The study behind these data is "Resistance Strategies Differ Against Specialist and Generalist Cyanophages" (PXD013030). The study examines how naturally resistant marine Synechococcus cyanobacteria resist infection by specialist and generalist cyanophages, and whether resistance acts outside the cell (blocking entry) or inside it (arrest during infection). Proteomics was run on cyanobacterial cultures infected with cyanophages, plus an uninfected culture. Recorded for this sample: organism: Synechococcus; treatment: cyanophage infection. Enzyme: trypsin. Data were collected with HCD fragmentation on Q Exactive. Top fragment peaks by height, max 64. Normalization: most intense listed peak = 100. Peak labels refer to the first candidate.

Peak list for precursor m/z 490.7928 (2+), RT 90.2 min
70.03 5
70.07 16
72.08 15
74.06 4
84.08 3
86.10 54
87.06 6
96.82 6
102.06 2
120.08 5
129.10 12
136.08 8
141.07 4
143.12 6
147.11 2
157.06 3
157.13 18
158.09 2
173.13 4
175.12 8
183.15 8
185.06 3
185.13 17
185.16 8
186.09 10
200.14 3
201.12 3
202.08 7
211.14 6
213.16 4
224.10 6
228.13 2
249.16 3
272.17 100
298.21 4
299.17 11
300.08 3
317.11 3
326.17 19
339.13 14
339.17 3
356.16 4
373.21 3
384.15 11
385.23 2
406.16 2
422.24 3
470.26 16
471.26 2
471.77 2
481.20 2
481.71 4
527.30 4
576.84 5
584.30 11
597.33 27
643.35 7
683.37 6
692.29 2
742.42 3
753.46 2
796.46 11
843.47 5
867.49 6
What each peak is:
m/z 70.07: immonium P
m/z 72.08: immonium V
m/z 84.08: immonium K-NH3
m/z 86.10: immonium L/I
m/z 87.06: immonium N
m/z 102.06: immonium E
m/z 129.10: y1-H2O
m/z 147.11: y1
m/z 157.13: a2
m/z 185.13: b2
m/z 298.21: b3
m/z 373.21: y3
m/z 470.26: y4
m/z 584.30: y5
m/z 683.37: y6
m/z 796.46: y7
m/z 867.49: y8
Candidate sequences:
  LALVNPPEK	0.99
Elemental formula: C45H77N11O13
Precursor mass error: +0.8 ppm
Explained intensity: 36%
Backbone bonds with an ion: 7 of 8
Neutral mass: 979.571 Da
Order not fixed by the main ion series: P7-E8